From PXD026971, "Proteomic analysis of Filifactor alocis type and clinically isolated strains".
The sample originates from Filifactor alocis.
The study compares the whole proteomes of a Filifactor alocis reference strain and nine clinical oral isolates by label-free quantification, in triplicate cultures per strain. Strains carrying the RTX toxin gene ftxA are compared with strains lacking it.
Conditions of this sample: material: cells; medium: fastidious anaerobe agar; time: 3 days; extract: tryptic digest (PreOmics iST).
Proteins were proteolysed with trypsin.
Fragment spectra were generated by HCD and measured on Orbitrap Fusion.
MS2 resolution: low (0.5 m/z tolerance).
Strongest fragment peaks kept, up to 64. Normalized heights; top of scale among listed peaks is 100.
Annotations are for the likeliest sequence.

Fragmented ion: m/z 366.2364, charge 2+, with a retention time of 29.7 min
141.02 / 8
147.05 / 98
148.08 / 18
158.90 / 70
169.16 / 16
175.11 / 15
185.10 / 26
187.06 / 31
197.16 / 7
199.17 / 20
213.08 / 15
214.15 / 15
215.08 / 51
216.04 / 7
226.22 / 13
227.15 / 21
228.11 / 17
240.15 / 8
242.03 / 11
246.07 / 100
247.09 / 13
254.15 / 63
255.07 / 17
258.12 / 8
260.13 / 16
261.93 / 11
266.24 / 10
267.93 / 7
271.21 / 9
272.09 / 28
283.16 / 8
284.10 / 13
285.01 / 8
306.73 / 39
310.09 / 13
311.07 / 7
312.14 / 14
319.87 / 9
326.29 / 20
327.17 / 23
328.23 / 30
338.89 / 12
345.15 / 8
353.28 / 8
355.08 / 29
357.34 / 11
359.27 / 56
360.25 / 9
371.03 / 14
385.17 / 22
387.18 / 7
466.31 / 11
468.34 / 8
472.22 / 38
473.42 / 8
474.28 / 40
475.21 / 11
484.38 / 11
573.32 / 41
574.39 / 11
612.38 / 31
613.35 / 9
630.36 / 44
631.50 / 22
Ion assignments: 141.02 -> b2-18, 147.05 -> y1, 158.90 -> b2, 242.03 -> b3-18, 246.07 -> y2, 260.13 -> b3, 357.34 -> parent-18^2+, 359.27 -> y3, 360.25 -> y3 isotope, 472.22 -> y4, 473.42 -> y4 isotope, 573.32 -> y5, 574.39 -> y5 isotope, 630.36 -> y6, 631.50 -> y6 isotope
Sequence: TGTIIVK (prob. 99%)
PTMs: none
Theoretical neutral mass: 730.4589 Da
Bond coverage: 6 of 6
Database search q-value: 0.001
Organism: Filifactor alocis
Neutral mass: 730.458 Da
Order taken from the database: none